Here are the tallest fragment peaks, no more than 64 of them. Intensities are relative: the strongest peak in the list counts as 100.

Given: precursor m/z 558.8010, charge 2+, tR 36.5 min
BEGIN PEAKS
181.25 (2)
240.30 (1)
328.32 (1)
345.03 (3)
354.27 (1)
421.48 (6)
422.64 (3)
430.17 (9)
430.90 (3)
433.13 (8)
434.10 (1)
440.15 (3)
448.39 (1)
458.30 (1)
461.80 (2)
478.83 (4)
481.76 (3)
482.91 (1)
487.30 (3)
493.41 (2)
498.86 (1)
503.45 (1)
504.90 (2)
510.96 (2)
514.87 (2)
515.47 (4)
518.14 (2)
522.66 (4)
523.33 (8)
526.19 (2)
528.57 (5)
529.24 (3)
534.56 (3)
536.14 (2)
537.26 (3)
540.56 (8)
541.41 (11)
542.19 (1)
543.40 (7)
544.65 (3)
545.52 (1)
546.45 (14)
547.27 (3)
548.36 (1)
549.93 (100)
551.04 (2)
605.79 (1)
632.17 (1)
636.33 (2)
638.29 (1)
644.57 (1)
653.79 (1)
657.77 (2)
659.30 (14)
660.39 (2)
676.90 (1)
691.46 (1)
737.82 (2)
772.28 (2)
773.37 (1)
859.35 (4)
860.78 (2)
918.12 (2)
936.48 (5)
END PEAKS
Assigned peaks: {"y(3)+ +HDR(+6.02)": 433.13, "y(4)+ +L": 546.45, "y(5)+ +I": 659.30, "y(6)+ +I": 772.28, "y(7)+ +S": 859.35, "y(8)++ +P": 478.83, "b(3)+ +C(+57.02)PS": 345.03, "b(8)+": 936.48, "y(4)-NH3+": 529.24, "b(4)-H2O+": 440.15, "y(7)++ or a(4)+": 430.17, "p-H2O++": 549.93, "y(3)+ 13C": 434.10, "y(4)+ 13C": 547.27, "y(5)+ 13C": 660.39, "y(6)+ 13C": 773.37}
Putative IDs:
* C(+57.02)PSIILHDR(+6.02) [99%]
Modifications: carbamidomethylation on C1 and a heavy SILAC label on R9; Precursor error: +1.9 ppm; Bond coverage: 7 of 8; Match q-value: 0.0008; From protein: Prenylcysteine oxidase 1 (Pcyox1, Q9CQF9); Residues: 445-453; Species: Mus musculus; Residues whose order the peaks leave open: H7-D8

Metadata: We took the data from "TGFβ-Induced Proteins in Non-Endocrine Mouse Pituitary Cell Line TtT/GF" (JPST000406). This one is from Mus musculus. The proteins had been digested by trypsin. MS instrument: LTQ Orbitrap. Fragment tolerance: 0.5 m/z.